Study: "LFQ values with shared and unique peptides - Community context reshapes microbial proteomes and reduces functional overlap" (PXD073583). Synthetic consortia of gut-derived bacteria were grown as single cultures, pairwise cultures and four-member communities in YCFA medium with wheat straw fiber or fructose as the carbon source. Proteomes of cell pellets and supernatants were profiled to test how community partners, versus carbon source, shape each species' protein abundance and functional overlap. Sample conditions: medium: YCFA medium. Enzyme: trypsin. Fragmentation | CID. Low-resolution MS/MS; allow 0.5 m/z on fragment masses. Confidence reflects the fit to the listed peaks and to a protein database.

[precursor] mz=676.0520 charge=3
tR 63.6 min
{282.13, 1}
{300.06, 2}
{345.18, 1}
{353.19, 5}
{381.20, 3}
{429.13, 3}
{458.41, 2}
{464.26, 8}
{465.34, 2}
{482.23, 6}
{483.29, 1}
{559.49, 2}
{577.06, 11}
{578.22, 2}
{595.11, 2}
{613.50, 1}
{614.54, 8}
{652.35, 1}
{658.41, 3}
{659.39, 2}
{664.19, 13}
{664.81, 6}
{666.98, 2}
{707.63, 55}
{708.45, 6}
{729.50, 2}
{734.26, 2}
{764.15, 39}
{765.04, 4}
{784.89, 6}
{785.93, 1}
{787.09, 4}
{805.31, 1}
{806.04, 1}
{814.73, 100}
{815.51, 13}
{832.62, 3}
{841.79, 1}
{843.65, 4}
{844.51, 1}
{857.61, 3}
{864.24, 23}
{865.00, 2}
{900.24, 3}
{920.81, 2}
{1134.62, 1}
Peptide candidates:
1) EGLVTLGEGTVIPDKVTIGK: probable
Formula: C90H156N22O30; Mass error: -0.8 ppm; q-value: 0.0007; Taxon: Butyrivibrio fibrisolvens
Annotation: 814.73: y16++ | 707.63: y14++ | 764.15: y15++ | 864.24: y17++ | 614.54: y12++ | 482.23: b5-H2O+ | 857.61: y8+ | 483.29: b5-H2O+ M+1